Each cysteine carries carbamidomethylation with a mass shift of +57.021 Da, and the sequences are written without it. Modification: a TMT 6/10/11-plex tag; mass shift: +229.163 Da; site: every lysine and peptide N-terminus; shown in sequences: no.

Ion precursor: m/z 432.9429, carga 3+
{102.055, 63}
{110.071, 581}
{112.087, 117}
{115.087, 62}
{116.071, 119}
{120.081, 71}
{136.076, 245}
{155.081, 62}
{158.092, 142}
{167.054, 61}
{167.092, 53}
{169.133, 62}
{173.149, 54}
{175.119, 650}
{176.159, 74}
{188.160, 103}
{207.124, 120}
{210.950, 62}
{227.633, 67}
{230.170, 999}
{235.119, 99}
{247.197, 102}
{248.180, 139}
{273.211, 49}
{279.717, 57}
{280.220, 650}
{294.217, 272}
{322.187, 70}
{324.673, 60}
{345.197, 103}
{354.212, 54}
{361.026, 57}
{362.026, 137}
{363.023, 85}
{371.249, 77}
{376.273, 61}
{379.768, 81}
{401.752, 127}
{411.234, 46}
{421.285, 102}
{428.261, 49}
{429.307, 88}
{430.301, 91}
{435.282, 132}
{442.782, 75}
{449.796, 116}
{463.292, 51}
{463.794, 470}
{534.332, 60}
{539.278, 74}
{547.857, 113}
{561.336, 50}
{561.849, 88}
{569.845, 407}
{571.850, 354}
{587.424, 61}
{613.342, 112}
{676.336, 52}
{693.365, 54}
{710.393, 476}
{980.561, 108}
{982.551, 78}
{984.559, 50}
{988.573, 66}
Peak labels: 112.087 -> imm R-NH3 | 158.092 -> y1-NH3 | 175.119 -> y1 | 230.170 -> whole tag | 294.217 -> b1++ | 354.212 -> y3-NH3 | 371.249 -> b3++ | 411.234 -> y4-NH3 | 428.261 -> y4 | 435.282 -> b4++ | 463.794 -> b5++ | 561.849 -> b7++ | 587.424 -> b1 | 613.342 -> y6 | 693.365 -> y7-NH3 | 710.393 -> y7
ID: KPGQGPVR
ID confidence: 99%
Theoretical neutral mass: 1295.8079 Da | Mass error: -0.8 ppm | Explained intensity: 40% | Source protein: Ig-like domain-containing protein (A0AAA9SGJ8) | Taxon: Bos taurus

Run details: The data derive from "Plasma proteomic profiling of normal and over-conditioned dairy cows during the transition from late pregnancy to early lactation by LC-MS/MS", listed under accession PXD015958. organism=Bos taurus. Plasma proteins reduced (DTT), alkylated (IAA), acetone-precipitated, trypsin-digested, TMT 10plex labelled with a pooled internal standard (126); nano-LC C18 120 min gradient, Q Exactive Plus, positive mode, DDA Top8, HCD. Sample conditions: strain: Holstein; material: blood plasma. Proteolytic enzyme: trypsin. MS/MS acquired on Q Exactive Plus.